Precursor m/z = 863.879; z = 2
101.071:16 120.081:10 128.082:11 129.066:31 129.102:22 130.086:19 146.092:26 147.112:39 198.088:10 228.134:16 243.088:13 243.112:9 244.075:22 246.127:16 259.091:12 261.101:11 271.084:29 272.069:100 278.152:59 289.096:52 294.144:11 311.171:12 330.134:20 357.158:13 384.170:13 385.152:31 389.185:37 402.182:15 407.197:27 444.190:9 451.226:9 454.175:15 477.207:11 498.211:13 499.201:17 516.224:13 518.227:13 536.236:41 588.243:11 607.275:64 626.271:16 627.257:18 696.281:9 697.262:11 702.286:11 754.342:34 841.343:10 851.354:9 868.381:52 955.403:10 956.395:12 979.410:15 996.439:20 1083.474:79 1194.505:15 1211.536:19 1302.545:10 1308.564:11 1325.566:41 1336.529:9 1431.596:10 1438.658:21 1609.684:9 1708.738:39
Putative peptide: QC(cam)LNQSQNFAEEMK
Match confidence: secure
Alternative assignments: none
Chemical formula: C70H111N21O26S2
Share of listed intensity explained: 76%
Cleavages seen: 12 of 13
Neutral mass: 1725.743 Da
Order not shown by the fragments: Q1-C2
Assignments: 101.071 = a1 | 120.081 = imm(F) | 129.102 = y1-H2O | 130.086 = y1-NH3 | 147.112 = y1 | 228.134 = int LN | 259.091 = int EE | 261.101 = a2 | 271.084 = b2-H2O | 272.069 = b2-NH3 | 278.152 = y2 | 289.096 = b2 | 384.170 = b3-H2O | 385.152 = b3-NH3 | 389.185 = y3-H2O | 402.182 = b3 | 407.197 = y3 | 477.207 = int SQNF | 498.211 = b4-H2O | 499.201 = b4-NH3 | 516.224 = b4 | 518.227 = y4-H2O | 536.236 = y4 | 607.275 = y5 | 626.271 = b5-H2O | 627.257 = b5-NH3 | 754.342 = y6 | 851.354 = y7-NH3 | 868.381 = y7 | 955.403 = b8-H2O | 956.395 = b8-NH3 | 979.410 = y8-NH3 | 996.439 = y8 | 1083.474 = y9 | 1194.505 = y10-NH3 | 1211.536 = y10 | 1302.545 = b11-H2O | 1308.564 = y11-NH3 | 1325.566 = y11 | 1431.596 = b12-H2O | 1438.658 = y12

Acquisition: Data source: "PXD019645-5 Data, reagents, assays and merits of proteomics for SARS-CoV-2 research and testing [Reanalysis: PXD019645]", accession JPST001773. Cell lysate digested and fractionated offline (about 48 fractions); fractions analysed by LC-MS/MS on an Orbitrap Fusion Lumos, processed with MaxQuant. For digestion, trypsin was used. Acquisition instrument: Orbitrap Fusion Lumos.